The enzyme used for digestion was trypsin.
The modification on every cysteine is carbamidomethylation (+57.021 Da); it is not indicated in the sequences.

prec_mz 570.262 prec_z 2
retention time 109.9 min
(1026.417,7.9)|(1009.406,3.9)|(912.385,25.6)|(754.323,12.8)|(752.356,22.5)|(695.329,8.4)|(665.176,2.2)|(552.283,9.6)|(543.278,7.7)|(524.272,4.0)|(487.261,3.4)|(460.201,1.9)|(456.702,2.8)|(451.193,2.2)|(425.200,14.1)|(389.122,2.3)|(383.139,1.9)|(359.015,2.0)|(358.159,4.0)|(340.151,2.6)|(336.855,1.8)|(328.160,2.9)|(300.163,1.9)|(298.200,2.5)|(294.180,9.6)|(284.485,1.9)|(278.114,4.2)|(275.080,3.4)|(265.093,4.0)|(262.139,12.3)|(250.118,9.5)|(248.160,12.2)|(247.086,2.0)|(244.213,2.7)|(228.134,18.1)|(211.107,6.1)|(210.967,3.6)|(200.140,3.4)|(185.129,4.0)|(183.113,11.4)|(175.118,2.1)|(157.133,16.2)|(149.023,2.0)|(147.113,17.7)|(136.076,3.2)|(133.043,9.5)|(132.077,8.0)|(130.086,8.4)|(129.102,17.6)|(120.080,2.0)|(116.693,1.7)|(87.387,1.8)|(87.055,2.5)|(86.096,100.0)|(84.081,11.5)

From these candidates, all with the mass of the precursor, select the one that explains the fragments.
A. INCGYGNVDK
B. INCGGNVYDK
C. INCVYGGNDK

B. Matched fragment ions of the b and y series: 8 for A, 10 for B and 7 for C.

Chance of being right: 99%
Annotated peaks:
ion	m/z
imm. L/I	86.096
y8	912.385
y7	752.356
b2	228.134
y1	147.113
y1-H2O	129.102
y3	425.200
y2	262.139
imm. K-NH3	84.081
imm. C(cam)	133.043
y6	695.329
y1-NH3	130.086
y9	1026.417
b2-NH3	211.107
y4	524.272
y9-NH3	1009.406
a2	200.140
int(NC)	275.080
imm. Y	136.076
int(GGNV)	328.160
y8^2	456.702
imm. N	87.055
int(NCGG)	389.122
int(NC-CO)	247.086